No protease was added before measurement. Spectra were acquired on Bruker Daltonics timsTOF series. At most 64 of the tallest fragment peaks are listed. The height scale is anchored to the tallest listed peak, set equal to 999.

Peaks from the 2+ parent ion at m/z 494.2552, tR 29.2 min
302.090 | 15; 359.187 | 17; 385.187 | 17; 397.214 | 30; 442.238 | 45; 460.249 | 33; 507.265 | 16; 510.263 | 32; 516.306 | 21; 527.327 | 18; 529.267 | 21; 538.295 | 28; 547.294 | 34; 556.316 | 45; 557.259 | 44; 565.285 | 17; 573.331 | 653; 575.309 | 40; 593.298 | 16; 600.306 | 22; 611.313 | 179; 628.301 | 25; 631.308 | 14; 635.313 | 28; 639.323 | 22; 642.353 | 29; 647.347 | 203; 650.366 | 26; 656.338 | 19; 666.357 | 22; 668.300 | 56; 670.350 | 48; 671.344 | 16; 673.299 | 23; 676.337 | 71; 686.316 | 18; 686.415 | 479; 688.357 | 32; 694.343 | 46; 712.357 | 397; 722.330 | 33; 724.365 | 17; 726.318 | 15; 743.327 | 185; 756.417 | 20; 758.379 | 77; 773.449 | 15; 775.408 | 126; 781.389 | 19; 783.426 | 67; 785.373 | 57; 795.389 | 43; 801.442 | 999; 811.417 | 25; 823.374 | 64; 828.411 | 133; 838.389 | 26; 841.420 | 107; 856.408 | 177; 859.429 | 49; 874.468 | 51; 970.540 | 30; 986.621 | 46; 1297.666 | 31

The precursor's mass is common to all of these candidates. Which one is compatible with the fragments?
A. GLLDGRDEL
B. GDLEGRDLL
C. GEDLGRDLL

Answer: C (GEDLGRDLL). b and y ions matched to peaks: 1 for A, 5 for B and 7 for C.

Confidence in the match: confident
Annotated peaks: 442.238 = internal DLGR; 516.306 = y4; 573.331 = y5; 600.306 = a6; 628.301 = b6; 686.415 = y6; 743.327 = b7; 783.426 = y7-H2O; 801.442 = y7; 828.411 = a8; 856.408 = b8